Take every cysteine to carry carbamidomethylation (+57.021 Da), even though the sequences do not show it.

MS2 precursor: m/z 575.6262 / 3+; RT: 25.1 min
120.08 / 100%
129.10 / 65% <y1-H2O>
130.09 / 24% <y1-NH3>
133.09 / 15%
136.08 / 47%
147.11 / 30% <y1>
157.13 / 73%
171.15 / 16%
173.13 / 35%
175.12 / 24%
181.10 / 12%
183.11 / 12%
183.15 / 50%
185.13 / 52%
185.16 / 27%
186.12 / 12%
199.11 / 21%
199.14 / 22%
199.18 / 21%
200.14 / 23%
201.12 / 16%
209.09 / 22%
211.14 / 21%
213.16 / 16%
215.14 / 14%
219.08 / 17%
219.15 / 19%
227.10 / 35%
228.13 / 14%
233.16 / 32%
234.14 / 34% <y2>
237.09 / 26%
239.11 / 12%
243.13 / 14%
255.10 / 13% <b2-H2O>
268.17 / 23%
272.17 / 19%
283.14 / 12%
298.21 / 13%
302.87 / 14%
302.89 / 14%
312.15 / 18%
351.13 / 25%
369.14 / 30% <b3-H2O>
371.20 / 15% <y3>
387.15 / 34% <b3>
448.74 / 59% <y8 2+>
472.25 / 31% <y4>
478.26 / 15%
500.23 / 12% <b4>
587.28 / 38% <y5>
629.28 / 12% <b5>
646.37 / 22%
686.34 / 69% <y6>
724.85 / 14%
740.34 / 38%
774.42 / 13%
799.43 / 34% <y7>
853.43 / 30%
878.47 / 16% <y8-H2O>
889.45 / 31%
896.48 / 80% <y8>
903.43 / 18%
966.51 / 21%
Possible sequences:
1) (+42.01)-ETNLESLPLVDTHSK | 90%
Monoisotopic mass: 1723.8628 Da; Mass error: -3.5 ppm; Bond coverage: 11 of 14; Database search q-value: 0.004; Source protein: Vimentin (Vim, P20152); Position in protein: 425-439; Species: Mus musculus

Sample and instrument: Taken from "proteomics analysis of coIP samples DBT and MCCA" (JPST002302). Species sampled: Mus musculus. Sample conditions: genotype: wild type; treatment: anti-MCCA antibody pull-down. The protein sample was treated with trypsin for digestion. MS2 spectra: HCD, acquired on Q Exactive.